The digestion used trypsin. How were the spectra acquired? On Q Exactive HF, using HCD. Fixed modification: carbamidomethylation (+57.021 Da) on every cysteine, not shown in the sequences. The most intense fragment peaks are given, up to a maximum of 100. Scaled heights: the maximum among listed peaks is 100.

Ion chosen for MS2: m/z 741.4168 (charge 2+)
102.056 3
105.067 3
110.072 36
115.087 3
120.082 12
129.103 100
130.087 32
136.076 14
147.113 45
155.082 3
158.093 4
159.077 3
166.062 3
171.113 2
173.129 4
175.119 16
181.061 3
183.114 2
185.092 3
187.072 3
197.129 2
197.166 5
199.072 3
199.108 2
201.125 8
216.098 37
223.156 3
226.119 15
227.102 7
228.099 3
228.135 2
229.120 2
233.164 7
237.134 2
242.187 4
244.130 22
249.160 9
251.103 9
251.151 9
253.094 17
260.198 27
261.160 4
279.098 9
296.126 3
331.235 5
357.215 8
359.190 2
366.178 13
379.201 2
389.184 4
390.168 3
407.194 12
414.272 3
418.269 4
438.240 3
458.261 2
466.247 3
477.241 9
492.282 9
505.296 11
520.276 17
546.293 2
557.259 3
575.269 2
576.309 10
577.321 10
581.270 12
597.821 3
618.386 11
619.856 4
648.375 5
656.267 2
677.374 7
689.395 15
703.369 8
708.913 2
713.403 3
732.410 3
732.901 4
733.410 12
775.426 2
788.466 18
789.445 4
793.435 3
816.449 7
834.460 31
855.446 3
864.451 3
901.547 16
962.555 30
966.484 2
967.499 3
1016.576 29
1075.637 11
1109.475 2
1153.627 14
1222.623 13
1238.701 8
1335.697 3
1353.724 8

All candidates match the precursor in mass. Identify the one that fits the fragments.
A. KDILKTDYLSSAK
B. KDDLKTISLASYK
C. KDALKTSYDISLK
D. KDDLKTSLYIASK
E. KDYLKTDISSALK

E

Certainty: almost certain
Explained peaks:
y1-H2O: 129.103
y1-NH3: 130.087
Imm-Y: 136.076
y1: 147.113
int. SA: 159.077
int. IS-CO: 173.129
int. IS-H2O: 183.114
int. IS: 201.125
b2-H2O: 226.119
b2-NH3: 227.102
int. DI: 229.120
y2-H2O: 242.187
b2: 244.130
int. DY-CO: 251.103
y2: 260.198
int. DY: 279.098
y3: 331.235
a3: 379.201
b3-H2O: 389.184
b3-NH3: 390.168
b3: 407.194
y4: 418.269
int. LKTD: 458.261
a4: 492.282
y5: 505.296
b4: 520.276
b10²⁺: 576.309
y6: 618.386
y11²⁺: 619.856
b5: 648.375
y12²⁺: 677.374
prec-H2O²⁺: 732.410
prec-NH3²⁺: 732.901
y7: 733.410
y8-H2O: 816.449
y8: 834.460
b7: 864.451
y9: 962.555
y10: 1075.637
b11: 1222.623
y11: 1238.701
y12: 1353.724